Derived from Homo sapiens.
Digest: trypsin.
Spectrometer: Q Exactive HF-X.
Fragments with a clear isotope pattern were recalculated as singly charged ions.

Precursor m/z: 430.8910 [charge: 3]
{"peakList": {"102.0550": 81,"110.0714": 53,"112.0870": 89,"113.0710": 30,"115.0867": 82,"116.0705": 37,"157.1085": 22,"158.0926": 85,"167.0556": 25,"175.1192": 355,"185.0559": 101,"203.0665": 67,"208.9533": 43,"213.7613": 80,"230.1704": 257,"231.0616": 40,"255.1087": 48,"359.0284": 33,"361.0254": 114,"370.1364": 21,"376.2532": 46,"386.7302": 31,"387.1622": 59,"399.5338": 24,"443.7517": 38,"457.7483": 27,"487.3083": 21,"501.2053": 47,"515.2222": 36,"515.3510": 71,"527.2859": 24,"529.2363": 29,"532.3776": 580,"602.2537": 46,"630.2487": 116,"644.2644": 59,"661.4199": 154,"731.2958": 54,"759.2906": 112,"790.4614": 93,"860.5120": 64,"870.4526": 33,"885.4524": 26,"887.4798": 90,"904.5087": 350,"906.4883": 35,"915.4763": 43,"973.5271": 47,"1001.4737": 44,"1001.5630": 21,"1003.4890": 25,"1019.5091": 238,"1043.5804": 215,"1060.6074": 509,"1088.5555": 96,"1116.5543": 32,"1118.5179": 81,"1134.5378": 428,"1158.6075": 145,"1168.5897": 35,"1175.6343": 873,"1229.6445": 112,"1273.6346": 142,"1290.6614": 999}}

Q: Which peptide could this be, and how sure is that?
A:
1) DDRNEEK[+229.1629]R, near certain

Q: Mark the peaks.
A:
102.06	imm. E
112.09	imm. R-NH3
157.11	y1-H2O
158.09	y1-NH3
175.12	y1
203.07	a2
230.17	intact tag
231.06	b2
370.14	b3-NH3
386.73	y4-H2O++
387.16	b3
443.75	y5-H2O++
487.31	internal-EK[+229.1629]
501.21	b4
515.22	internal-DRNE
515.35	y2-NH3
529.24	internal-RNEE
532.38	y2
602.25	a5
630.25	b5
661.42	y3
731.30	a6
759.29	b6
790.46	y4
887.48	y5-NH3
904.51	y5
1043.58	y6-NH3
1060.61	y6
1088.56	a7
1116.55	b7
1158.61	y7-NH3
1175.63	y7
1290.66	precursor

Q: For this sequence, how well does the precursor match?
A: The computed m/z is 430.8915; the error is therefore -1.2 ppm.

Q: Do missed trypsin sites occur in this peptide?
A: 2 found, after R3 and K7.

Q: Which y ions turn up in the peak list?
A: y1, y2, y3, y4, y5, y6 and y7.

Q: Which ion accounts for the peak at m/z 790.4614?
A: mz=790.4614; ion=y4; description=the last 4 residues (EEKR), charge 1+